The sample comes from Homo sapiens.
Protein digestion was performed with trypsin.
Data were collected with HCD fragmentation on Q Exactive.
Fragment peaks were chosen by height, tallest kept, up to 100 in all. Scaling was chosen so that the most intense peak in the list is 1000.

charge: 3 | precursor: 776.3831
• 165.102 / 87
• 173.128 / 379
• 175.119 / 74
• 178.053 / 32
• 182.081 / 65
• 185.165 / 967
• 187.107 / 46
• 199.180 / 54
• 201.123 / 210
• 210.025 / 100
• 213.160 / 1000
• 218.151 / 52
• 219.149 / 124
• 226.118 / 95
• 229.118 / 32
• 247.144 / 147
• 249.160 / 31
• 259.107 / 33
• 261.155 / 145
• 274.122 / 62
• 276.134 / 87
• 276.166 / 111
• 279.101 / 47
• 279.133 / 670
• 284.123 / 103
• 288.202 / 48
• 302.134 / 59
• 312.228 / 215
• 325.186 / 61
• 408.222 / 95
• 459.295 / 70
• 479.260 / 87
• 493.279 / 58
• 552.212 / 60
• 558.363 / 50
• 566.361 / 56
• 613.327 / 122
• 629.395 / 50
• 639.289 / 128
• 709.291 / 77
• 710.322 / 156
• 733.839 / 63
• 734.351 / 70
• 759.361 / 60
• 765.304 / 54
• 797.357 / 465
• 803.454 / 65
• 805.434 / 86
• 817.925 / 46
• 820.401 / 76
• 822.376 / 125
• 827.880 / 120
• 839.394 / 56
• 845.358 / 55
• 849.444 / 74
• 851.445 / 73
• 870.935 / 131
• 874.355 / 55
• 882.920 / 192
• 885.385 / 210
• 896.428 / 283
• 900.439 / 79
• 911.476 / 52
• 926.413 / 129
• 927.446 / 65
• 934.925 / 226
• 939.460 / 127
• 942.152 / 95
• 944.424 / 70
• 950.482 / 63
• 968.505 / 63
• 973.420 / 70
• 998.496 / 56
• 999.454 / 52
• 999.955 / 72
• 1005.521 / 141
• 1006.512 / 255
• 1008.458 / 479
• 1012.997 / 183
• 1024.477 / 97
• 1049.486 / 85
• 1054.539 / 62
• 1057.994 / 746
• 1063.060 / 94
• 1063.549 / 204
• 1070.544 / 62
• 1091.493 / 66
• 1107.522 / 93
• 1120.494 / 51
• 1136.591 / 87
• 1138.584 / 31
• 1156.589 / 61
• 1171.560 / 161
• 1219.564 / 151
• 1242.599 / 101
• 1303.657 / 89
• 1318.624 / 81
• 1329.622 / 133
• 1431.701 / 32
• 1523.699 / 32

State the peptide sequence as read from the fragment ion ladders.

The precursor is at m/z 776.3831, its charge is 3+, and its neutral mass is 2326.127 Da.

The y ions, taken from the C-terminus, build up from water plus a proton (19.018):
y2 261.155: +242.137 = possibly E + L/I, or K + N
y3 408.222: +147.067 = F
y4 479.260: +71.038 = A
y5 639.289: +160.029 = C(+57.02)
y6 710.322: +71.033 = A
y7 797.357: +87.035 = S
y8 896.428: +99.071 = V
y9 1024.477: +128.049 = Q
y10 1171.560: +147.083 = F
y11 1242.599: +71.039 = A
y12 1329.622: +87.023 = S
y14 1523.699: +194.077 = possibly G + H
Gap between the last y ion and the whole peptide (MH+): 803.44 = a gap of unknown composition

Reading from the N-terminal end, the b series starts at a proton (1.007):
b2 213.160: +212.153 = possibly L/I + V
b3 312.228: +99.068 = V
b4 459.295: +147.067 = F
b5 558.363: +99.068 = V
b 998.496: +440.133 = a gap of unknown composition
b 1431.701: +433.205 = a gap of unknown composition

Joining the ladders at b 558.363 and y 1523.699: 246.08 = possibly D + M

Result: <gap 212.153>VFV<gap 246.08><gap 194.077>SAFQVSAC[Carbamidomethyl]AF<gap 242.137>, incomplete where a mass is shown.

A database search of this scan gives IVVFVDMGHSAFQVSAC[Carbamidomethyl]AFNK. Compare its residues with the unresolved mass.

- IV: calculated 212.152, observed 212.153
- DM: calculated 246.067, observed 246.08
- GH: calculated 194.080, observed 194.077
- NK: calculated 242.138, observed 242.137
Calculated mass 2326.124 Da; observed 2326.127 Da.

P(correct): 99%
Fragment annotation:
  185.165 a(2)
  187.107 int(VS)
  213.160 b(2)
  219.149 int(VF-CO)
  247.144 int(VF)
  261.155 y(2)
  276.134 int(FQ)
  312.228 b(3)
  408.222 y(3)
  459.295 b(4)
  479.260 y(4)
  558.363 b(5)
  639.289 y(5)
  710.322 y(6)
  733.839 y(13)^2
  797.357 y(7)
  827.880 y(15)^2
  885.385 y(16)^2
  896.428 y(8)
  926.413 y(17)-NH3^2
  934.925 y(17)^2
  998.496 b(9)
  999.454 y(18)-H2O^2
  999.955 y(18)-NH3^2
  1008.458 y(18)^2
  1024.477 y(9)
  1049.486 y(19)-NH3^2
  1057.994 y(19)^2
  1107.522 y(20)^2
  1138.584 b(11)-H2O
  1156.589 b(11)
  1171.560 y(10)
  1242.599 y(11)
  1303.657 b(12)
  1329.622 y(12)
  1431.701 b(13)
  1523.699 y(14)